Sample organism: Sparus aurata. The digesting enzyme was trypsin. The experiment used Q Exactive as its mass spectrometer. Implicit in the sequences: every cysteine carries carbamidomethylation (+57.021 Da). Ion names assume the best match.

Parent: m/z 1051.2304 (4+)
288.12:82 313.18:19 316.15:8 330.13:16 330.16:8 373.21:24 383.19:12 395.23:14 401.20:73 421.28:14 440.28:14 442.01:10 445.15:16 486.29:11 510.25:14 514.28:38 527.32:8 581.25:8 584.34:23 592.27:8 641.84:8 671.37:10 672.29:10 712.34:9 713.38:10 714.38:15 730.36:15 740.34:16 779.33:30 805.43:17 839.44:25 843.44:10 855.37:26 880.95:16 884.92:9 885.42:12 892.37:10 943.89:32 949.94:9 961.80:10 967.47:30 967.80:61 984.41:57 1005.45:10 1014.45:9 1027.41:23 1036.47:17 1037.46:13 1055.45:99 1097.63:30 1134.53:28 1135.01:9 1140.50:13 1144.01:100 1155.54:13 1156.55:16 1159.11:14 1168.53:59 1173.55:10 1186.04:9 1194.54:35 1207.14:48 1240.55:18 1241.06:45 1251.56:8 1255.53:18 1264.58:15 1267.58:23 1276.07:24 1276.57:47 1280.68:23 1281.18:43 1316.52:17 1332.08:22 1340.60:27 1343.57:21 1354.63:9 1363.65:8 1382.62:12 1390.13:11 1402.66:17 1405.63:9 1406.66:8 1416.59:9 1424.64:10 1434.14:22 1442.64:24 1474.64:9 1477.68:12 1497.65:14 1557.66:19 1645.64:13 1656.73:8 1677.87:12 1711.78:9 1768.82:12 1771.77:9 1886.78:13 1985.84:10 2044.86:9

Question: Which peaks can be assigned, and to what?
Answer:
m/z 440.28: y4
m/z 527.32: y5 +S
m/z 584.34: y6 +G
m/z 713.38: y7 +E
m/z 1036.47: y9 +CY
m/z 1264.58: y11 +EV
m/z 1363.65: y12 +V
m/z 1477.68: y13 +N
m/z 1768.82: y16 +GPH
m/z 884.92: y16(2+)
m/z 1144.01: y20(2+)
m/z 1194.54: y21(2+) +T
m/z 1276.07: y22(2+) +Y
m/z 1340.60: y23(2+) +E
m/z 1390.13: y24(2+) +V
m/z 288.12: b3 +TDA
m/z 401.20: b4 +L
m/z 514.28: b5 +I
m/z 730.36: b7 +TD
m/z 843.44: b8 +L
m/z 1173.55: b12
m/z 1005.45: y18-NH3(2+)
m/z 1135.01: y20-H2O(2+)
m/z 1186.04: y21-NH3(2+)
m/z 1332.08: y23-NH3(2+)
m/z 1424.64: y25-H2O(2+)
m/z 383.19: b4-H2O
m/z 712.34: b7-H2O
m/z 1155.54: b12-H2O
m/z 1405.63: b14-H2O
m/z 373.21: a4
m/z 486.29: a5
m/z 316.15: internal SVE
m/z 330.16: internal ITD
m/z 885.42: y16(2+) isotope
m/z 1156.55: b12-H2O isotope
m/z 1276.57: y22(2+) isotope

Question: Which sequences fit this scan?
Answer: TDALITDLGDGTYSVEYTPYEEGPHNVEVCYEGSPVPK
Conf.: 99%
Further peaks fit a co-eluting peptide: LQAYLEEHEDDVDVDDVLAEDTEDFTK/3 at m/z 1051.80, with b3 313.18, y3 395.23, y4 510.25, y6 740.34, y7 855.37, y8 984.41, y9 1055.45, y10 1168.53, b11 1343.57, y12 1382.62, b12 1442.64, y13 1497.65, b13 1557.66, b14 1656.73, b16 1886.78, b17 1985.84